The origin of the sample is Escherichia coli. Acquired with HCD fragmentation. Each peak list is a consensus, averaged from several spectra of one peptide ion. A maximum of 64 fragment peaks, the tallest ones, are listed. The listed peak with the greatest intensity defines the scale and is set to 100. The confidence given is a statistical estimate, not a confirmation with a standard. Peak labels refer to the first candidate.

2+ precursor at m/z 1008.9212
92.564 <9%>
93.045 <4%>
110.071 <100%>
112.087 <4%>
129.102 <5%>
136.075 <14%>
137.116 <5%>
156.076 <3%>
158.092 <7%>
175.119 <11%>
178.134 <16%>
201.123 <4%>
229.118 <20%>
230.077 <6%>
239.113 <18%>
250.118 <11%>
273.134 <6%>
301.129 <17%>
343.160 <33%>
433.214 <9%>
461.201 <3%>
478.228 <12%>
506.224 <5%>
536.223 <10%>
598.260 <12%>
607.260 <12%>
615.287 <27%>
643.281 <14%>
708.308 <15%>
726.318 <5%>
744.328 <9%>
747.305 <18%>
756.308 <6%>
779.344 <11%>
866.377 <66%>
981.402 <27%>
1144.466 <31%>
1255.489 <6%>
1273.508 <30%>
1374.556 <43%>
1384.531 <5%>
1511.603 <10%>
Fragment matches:
y1 +R: 175.12
y5: 433.21
y6 +C: 536.22
y7 +A: 607.26
y8 +T: 708.31
y9 +A: 779.34
y10 +S: 866.38
y11 +D: 981.40
y12 +Y: 1144.47
y13 +E: 1273.51
y14 +T: 1374.56
y15 +H: 1511.60
y15^2: 756.31
b2 +LD: 229.12
b3 +N: 343.16
b4 +Y: 506.22
b5 +H: 643.28
b6 +T: 744.33
y1-NH3: 158.09
y13-H2O: 1255.49
y15-H2O^2: 747.31
b6-H2O: 726.32
a2: 201.12
a4: 478.23
a5: 615.29
DN internal: 230.08
HT internal: 239.11
YH-CO internal: 273.13
YH internal: 301.13
immonium H: 110.07
immonium R-NH3: 112.09
immonium Y: 136.08
Top candidate: LDNYHTEYDSATACGGSGR
Reliability: 99%
Mods: none | Molecular formula: C82H121N25O33S | Theoretical neutral mass: 2015.8279 Da | Explained intensity: 89% | Organism: Escherichia coli | Order taken from the database: L1-D2, G15-G18